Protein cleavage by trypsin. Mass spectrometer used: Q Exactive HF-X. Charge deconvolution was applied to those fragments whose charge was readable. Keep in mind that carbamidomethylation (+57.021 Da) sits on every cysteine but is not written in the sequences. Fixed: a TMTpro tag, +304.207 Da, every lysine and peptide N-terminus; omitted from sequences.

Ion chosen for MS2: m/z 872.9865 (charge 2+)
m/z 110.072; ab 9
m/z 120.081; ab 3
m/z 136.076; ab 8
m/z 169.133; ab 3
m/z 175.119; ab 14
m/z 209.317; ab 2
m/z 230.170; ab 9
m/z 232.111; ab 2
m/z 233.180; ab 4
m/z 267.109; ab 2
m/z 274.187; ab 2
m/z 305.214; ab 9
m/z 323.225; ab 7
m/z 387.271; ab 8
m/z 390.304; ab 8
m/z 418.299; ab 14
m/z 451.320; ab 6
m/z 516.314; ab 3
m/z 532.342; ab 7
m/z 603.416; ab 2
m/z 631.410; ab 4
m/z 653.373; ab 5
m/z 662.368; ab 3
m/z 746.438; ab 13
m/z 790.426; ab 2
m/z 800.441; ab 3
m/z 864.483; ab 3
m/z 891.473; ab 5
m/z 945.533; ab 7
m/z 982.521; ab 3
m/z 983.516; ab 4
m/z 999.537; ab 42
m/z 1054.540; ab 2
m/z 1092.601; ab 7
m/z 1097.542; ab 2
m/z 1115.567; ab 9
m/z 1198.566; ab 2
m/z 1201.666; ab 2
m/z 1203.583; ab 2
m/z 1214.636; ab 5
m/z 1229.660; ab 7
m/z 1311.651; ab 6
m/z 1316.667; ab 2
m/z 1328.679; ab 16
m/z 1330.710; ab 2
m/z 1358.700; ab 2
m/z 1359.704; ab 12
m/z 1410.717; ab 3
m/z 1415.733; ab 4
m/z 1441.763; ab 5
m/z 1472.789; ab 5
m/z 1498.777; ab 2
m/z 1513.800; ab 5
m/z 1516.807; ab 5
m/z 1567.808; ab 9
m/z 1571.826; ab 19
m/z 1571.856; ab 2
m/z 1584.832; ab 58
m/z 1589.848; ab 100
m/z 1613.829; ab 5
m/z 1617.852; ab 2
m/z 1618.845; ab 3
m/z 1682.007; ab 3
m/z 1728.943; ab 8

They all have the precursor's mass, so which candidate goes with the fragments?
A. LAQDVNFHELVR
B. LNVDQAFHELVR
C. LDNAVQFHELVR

Candidate B.

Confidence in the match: very strong, 99%
Explained peaks: y1 175.119; y2 274.187; y3 387.271; y4 516.314; y5 653.373; y6 800.441; y8 999.537; b1 418.299; b2 532.342; b3 631.410; b4 746.438; b6 945.533; b7 1092.601; b8 1229.660; b9 1358.700; y9-NH3 1097.542; a1 390.304; a3 603.416; a8 1201.666; a9 1330.710; immonium H 110.072; immonium F 120.081; whole tag 305.214